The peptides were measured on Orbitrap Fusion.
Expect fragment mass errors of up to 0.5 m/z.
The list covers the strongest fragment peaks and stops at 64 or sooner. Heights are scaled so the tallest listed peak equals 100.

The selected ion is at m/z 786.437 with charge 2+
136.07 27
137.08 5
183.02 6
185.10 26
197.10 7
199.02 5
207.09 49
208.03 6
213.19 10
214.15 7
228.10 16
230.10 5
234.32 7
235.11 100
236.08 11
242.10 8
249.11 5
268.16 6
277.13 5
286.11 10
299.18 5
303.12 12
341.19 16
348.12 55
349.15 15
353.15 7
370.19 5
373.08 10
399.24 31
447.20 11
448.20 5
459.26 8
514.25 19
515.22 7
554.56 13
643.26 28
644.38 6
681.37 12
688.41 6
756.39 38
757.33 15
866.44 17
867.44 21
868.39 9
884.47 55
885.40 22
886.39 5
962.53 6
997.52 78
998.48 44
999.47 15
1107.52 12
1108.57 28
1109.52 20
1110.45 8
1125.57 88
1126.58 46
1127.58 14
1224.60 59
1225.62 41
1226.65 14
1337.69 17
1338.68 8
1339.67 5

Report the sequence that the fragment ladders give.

The uncharged mass of the precursor at m/z 786.437 (2+) is 1570.859 Da.

With water plus a proton (19.018) as the starting point, the y ladder from the C-terminus reads:
y(n) 185.10: +166.08 = a stretch that the mass alone does not identify
y(n) 286.11: +101.01 = T
y(n) 399.24: +113.13 = L/I
y(n) 514.25: +115.01 = D
y(n) 643.26: +129.01 = E
y(n) 756.39: +113.13 = L/I
y(n) 884.47: +128.08 = K/Q
y(n) 997.52: +113.05 = L/I
y(n) 1125.57: +128.05 = K/Q
y(n) 1224.60: +99.03 = V
y(n) 1337.69: +113.09 = L/I
The last y ion falls 234.18 short of MH+, which corresponds to perhaps A + Y, or F + S, or H + P, or M(+15.99) + S (order unknown)

b-ion ladder, read starting at the N-terminus, from a single proton (1.007):
b2 235.11: +234.10 = perhaps A + Y, or F + S, or H + P, or M(+15.99) + S (order unknown)
b3 348.12: +113.01 = L/I
b4 447.20: +99.08 = V
b6 688.41: +241.21 = perhaps K/Q + L/I (order unknown)

These steps get as far as {234.10}LV(K/Q)L(K/Q)LEDLT{166.08}, leaving the gaps open. Each L may be isoleucine.

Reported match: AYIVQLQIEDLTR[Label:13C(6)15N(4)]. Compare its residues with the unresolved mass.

234.10 = AY (calculated 234.100)
166.08 = R[Label:13C(6)15N(4)] (calculated 166.109)
Whole peptide: calculated 1570.859 Da, measured 1570.859.

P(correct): 0.99
Ion assignments:
136.07 → Imm-Y
185.10 → y(1)
207.09 → a(2)
235.11 → b(2)
268.16 → y(2)-H2O
286.11 → y(2)
348.12 → b(3)
399.24 → y(3)
447.20 → b(4)
514.25 → y(4)
515.22 → y(4) M+1
643.26 → y(5)
644.38 → y(5) M+1
688.41 → b(6)
756.39 → y(6)
757.33 → y(6) M+1
866.44 → y(7)-H2O
867.44 → y(7)-NH3
868.39 → y(7)-NH3 M+1
884.47 → y(7)
885.40 → y(7) M+1
997.52 → y(8)
998.48 → y(8) M+1
1107.52 → y(9)-H2O
1108.57 → y(9)-NH3
1109.52 → y(9)-NH3 M+1
1125.57 → y(9)
1126.58 → y(9) M+1
1224.60 → y(10)
1225.62 → y(10) M+1
1337.69 → y(11)
1338.68 → y(11) M+1